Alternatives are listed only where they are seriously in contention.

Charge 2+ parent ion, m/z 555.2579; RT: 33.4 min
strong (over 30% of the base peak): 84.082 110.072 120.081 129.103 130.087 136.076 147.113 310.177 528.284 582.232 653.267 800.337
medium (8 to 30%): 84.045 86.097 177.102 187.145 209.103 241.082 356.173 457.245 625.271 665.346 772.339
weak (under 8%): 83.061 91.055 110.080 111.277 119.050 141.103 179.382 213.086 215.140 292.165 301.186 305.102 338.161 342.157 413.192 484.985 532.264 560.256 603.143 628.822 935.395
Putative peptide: [Gln->pyro-Glu]-QEGFHAFYK, 99%
Mods: cyclisation to pyroglutamate on the N-terminus
Molecular formula: C54H68N12O14
Mass error: +3.1 ppm
Intensity explained: 88%
Backbone bonds with an ion: 6 of 8
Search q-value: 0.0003
Species: Sordaria macrospora
Residues whose order the peaks leave open: Q1-E2, G3-F4
Peak identities: 120.081: imm. F | 84.082: imm. K-NH3 | 136.076: imm. Y | 582.232: b5 | 653.267: b6 | 129.103: y1-H2O | 130.087: y1-NH3 | 147.113: y1 | 110.072: imm. H | 310.177: y2 | 800.337: b7 | 528.284: y4 | 665.346: y5 | 209.103: int. HA | 457.245: y3 | 84.045: a1 | 241.082: b2 | 772.339: a7 | 625.271: a6 | 356.173: int. FHA | 413.192: int. GFHA | 342.157: int. GFH | 292.165: y2-H2O | 213.086: a2

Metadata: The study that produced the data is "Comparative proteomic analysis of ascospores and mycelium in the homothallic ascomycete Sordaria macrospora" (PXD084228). Organism of origin: Sordaria macrospora. The proteins underwent trypsin digestion. Spectra were recorded on Q Exactive HF using HCD fragmentation.